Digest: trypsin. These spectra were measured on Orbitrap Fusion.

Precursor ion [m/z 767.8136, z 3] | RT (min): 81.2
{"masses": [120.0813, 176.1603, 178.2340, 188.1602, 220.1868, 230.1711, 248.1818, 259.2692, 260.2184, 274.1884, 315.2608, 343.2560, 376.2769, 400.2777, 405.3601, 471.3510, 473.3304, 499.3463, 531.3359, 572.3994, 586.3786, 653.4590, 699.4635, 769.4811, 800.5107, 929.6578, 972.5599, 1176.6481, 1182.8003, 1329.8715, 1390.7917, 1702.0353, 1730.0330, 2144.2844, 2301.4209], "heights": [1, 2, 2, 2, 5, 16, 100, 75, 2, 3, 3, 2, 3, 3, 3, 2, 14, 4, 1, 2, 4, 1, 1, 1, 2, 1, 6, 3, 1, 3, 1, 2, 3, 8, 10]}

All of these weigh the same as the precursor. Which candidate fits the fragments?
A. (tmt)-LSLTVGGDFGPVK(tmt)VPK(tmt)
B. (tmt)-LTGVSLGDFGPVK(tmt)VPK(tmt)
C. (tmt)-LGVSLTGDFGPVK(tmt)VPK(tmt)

(C)
Ion matches (b and y): 11 for A, 12 for B and 15 for C.

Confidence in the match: fairly high
Fragment annotation: 120.0813: F immonium, 230.1711: whole tag, 315.2608: a1, 343.2560: b1, 376.2769: y1, 400.2777: b2, 471.3510: a3, 473.3304: y2, 499.3463: b3, 572.3994: y3, 586.3786: b4, 699.4635: b5, 800.5107: b6, 929.6578: y4, 972.5599: b8, 1176.6481: b10, 1182.8003: y7, 1329.8715: y8, 1702.0353: a13, 1730.0330: b13, 2301.4209: precursor